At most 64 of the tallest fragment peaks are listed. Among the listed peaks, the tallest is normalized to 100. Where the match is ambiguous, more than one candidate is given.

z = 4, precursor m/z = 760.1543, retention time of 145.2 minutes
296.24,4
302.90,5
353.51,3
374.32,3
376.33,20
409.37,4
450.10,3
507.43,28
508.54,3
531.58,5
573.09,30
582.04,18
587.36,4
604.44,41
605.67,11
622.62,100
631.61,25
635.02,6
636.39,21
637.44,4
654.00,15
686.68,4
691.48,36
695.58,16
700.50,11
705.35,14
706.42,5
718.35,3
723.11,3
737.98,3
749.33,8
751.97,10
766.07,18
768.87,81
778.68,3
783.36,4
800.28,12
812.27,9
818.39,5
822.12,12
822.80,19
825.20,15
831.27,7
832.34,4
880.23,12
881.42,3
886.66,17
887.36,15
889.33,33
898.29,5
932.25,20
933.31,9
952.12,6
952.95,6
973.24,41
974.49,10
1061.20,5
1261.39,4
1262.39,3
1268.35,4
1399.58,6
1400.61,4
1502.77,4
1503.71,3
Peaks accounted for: y1+ +K[TMT6plex] at 376.33, y2+ +M at 507.43, y3+ +P at 604.44, y3++ at 302.90, y4+ +T at 705.35, y4++ at 353.51, y5+ +I at 818.39, y12++ at 768.87, y13++ +I at 825.20, y14++ +Q at 889.33, b5+ at 783.36, b8++ +DYT at 582.04, b9++ +V at 631.61, b10++ +Q at 695.58, b11+ +I at 1502.77, b11++ at 751.97, b12++ +P at 800.28, y14-H2O++ at 880.23, y2+ 13C at 508.54, y4+ 13C at 706.42, b11+ 13C at 1503.71
Peptide candidates:
* [TMT6plex]-NENPVDYTVQIPPSTTYAITPMK[TMT6plex] - almost certain
Mods: a TMT 6/10/11-plex tag on the N-terminus and a TMT 6/10/11-plex tag on K23
Chemical formula: C131[13C]8H219N29[15N]2O42S
Theoretical neutral mass: 3036.5884 Da
Precursor mass error: -0.1 ppm
Explained intensity: 41%
Bonds covered: 11 of 22
Protein: Interleukin enhancer-binding factor 3 (ILF3, Q12906)
Residues: 349-371
Organism: Homo sapiens
Neutral mass: 3036.588 Da
Order taken from the database: N1-V5, D6-T8, P13-A18

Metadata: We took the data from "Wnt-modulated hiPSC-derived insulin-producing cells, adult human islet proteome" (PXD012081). The biological material was derived from Homo sapiens. Digestion enzyme: trypsin. MS/MS on Orbitrap Fusion, fragmentation by CID. The fragment scans are low resolution (about ±0.5 m/z).